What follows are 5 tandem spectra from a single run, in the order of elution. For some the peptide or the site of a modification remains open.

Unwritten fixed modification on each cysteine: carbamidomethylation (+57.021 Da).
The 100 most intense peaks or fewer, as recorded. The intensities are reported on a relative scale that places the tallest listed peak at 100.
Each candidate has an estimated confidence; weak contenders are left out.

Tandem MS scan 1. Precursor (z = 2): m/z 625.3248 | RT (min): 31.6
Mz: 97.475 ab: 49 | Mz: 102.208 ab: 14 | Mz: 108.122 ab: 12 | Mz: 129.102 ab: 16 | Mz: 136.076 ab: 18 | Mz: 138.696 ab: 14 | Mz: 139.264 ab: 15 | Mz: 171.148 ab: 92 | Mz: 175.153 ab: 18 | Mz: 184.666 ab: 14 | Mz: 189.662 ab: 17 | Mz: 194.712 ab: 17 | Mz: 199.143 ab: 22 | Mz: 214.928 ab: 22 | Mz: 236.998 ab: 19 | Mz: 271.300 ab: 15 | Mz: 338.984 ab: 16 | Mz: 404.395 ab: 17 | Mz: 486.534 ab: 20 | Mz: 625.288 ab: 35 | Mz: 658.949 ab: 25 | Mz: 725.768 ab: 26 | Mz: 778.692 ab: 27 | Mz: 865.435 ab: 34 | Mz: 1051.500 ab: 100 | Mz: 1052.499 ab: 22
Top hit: VVGEYANQLEK - toss-up
Ion assignments: y7 = 865.435, y9 = 1051.500, b2 = 199.143, y1-H2O = 129.102, a2 = 171.148, imm. Y = 136.076, y9 isotope = 1052.499

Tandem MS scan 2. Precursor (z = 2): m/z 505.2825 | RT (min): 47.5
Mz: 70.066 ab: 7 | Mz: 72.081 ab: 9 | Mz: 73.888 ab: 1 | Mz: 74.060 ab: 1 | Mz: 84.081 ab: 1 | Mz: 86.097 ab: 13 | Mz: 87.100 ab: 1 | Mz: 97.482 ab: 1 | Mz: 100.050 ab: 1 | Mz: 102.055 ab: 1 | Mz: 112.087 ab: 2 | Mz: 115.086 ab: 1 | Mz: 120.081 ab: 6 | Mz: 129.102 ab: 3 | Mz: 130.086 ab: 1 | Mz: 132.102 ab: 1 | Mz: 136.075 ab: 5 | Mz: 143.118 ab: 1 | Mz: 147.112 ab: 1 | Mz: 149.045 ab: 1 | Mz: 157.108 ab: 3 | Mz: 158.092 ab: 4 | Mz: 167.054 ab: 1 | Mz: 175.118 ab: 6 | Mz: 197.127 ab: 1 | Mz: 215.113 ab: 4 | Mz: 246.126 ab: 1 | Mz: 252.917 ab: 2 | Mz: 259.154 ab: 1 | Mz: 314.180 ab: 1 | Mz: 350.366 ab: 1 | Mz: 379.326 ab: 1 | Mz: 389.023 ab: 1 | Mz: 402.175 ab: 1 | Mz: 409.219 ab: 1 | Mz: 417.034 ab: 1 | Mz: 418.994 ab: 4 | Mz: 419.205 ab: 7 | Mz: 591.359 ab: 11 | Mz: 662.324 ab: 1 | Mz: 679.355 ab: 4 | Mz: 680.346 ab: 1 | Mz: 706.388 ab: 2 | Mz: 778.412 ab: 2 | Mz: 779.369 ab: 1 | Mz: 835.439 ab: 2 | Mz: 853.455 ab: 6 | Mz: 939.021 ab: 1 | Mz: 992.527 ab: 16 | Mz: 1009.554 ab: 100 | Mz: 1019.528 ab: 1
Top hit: RFDFLVGR - near certain
Precursor mass error: -0.1 ppm
Source protein: Chromosome undetermined scaffold_95, whole genome shotgun sequence (KdC3, Q3SE04)
Residues: 177-184
Ion assignments: y1 = 175.118, y5 = 591.359, y6 = 706.388, y7 = 853.455, b3 = 419.205, b5 = 679.355, b6 = 778.412, b7 = 835.439, y1-H2O = 157.108, y1-NH3 = 158.092, y2-NH3 = 215.113, y3-NH3 = 314.180, b3-NH3 = 402.175, b5-NH3 = 662.324, b7-H2O²⁺ = 409.219, prec = 1009.554, imm. V = 72.081, imm. L/I = 86.097, imm. R-NH3 = 112.087, imm. F = 120.081, imm. L/I isotope = 87.100

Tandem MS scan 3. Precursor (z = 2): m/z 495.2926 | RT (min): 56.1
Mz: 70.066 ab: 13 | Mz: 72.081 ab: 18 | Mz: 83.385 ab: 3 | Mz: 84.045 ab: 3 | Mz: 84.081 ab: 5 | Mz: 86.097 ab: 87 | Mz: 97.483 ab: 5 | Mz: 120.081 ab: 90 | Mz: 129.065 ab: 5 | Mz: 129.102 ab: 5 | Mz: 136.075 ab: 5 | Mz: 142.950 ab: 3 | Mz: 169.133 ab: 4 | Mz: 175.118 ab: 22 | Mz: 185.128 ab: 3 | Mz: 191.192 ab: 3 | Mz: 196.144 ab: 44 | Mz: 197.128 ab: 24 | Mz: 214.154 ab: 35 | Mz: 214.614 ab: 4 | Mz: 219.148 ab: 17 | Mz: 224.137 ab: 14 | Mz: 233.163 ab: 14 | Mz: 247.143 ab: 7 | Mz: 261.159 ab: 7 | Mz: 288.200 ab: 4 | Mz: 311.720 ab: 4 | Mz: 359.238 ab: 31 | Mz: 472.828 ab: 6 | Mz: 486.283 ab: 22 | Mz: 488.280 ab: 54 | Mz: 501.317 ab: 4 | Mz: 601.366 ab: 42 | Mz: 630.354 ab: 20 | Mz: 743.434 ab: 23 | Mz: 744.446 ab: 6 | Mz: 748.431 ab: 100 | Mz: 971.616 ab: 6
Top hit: QIFLEAIR - near certain
Precursor mass error: +0.1 ppm
Ion assignments: y1 = 175.118, y2 = 288.200, y3 = 359.238, y4 = 488.280, y5 = 601.366, y6 = 748.431, b2-H2O = 224.137, a2 = 214.154, prec-H2O²⁺ = 486.283, int. AI = 185.128, int. IF-CO = 233.163, int. IF = 261.159, imm. E-H2O = 84.045, imm. L/I = 86.097, imm. F = 120.081

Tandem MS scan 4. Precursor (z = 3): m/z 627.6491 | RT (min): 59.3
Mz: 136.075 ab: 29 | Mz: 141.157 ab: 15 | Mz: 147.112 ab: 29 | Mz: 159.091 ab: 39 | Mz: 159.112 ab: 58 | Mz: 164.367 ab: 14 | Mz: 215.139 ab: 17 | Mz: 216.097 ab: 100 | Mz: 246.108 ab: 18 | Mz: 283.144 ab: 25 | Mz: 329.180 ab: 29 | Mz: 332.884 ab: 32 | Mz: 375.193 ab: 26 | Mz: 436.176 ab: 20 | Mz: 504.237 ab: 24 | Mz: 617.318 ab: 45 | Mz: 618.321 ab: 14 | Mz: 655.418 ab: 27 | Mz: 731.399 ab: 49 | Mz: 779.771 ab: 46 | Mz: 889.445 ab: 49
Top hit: SQIQSLFSTGSQLENNK - very likely
Precursor mass error: -1.1 ppm
Source protein: Fumarylacetoacetase (GSPATT00029655001, A0BKF7)
Residues: 90-106
Ion assignments: y1 = 147.112, y3 = 375.193, y4 = 504.237, y5 = 617.318, y8 = 889.445, b2 = 216.097, b3 = 329.180, int. STG = 246.108, y5 isotope = 618.321

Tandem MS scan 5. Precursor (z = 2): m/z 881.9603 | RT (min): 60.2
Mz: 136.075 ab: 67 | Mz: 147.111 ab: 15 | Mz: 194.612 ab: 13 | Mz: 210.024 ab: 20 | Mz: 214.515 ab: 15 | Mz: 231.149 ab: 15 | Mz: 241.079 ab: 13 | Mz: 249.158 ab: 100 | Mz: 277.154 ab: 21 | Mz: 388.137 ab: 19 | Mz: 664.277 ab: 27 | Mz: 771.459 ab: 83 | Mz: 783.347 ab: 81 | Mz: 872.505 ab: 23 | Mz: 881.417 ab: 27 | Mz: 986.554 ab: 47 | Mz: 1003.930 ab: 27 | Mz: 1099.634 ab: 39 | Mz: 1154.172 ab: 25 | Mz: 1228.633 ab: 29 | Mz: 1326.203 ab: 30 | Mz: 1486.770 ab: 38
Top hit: YIEEEINTPSVLVEK - very likely
Precursor mass error: +1.4 ppm
Ion assignments: y1 = 147.111, y7 = 771.459, y8 = 872.505, y9 = 986.554, y10 = 1099.634, y13 = 1486.770, b2 = 277.154, b5 = 664.277, a2 = 249.158, int. EEE = 388.137, imm. Y = 136.075

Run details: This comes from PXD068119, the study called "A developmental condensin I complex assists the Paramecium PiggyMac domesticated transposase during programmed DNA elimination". Sample organism: Paramecium tetraurelia. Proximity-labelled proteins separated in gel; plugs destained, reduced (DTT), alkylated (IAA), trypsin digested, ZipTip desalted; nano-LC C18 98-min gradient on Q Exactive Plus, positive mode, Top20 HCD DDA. For digestion, trypsin was used.